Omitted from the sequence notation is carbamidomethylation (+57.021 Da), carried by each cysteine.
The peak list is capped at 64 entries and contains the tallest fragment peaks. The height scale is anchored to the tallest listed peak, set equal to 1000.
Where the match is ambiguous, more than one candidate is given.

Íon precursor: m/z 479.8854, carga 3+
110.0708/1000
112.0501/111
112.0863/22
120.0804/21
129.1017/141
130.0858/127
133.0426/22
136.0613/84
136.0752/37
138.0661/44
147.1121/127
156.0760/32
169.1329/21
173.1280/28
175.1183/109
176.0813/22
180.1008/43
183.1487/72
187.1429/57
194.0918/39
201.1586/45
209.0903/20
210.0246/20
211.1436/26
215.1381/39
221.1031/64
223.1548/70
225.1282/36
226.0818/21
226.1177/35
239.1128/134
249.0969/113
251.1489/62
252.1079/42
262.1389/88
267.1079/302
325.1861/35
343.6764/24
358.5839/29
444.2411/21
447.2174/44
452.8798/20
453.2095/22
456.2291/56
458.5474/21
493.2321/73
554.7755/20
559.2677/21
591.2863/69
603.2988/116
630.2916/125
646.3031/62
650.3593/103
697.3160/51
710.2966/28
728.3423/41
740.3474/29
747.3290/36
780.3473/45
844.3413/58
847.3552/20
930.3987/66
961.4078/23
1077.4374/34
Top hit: HEPINHSDM[+15.9949]VDK
Confidence: 99%
Could also be: none found
Modified residues: oxidation on M9 | Monoisotopic mass: 1436.6354 Da | Mass error: -0.7 ppm | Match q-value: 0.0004 | Order taken from the database: H1-E2, P3-I4, S7-D8
Ion assignments: y1 at 147.1121 | y2 at 262.1389 | y6 at 710.2966 | y7 at 847.3552 | y8 at 961.4078 | b2 at 267.1079 | b5 at 591.2863 | b6 at 728.3423 | b8 at 930.3987 | b9 at 1077.4374 | y1-H2O at 129.1017 | y1-NH3 at 130.0858 | y4-CH4SO at 444.2411 | y5-CH4SO at 559.2677 | y6-CH4SO at 646.3031 | b2-H2O at 249.0969 | a2 at 239.1128 | prec-CH4SO^3 at 458.5474 | internal PI-CO at 183.1487 | internal PI at 211.1436 | internal NH at 252.1079 | internal PIN at 325.1861 | imm. H at 110.0708

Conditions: Sample from Mus musculus. Testis lysates immunoprecipitated with calmodulin 1/2/3 antibody cross-linked to Protein A/G magnetic beads; eluents analysed by nanoLC-MS/MS on Q Exactive HF(-X), HCD; MaxQuant LFQ. Experimental condition: strain: C57BL/6J; material: testis; time: 8 weeks of age; extract: calmodulin immunoprecipitation eluate. Cleavage enzyme: trypsin. For these measurements the instrument was Q Exactive HF. The peak lists were processed by MaxQuant, which moves fragments of known charge to their 1+ m/z.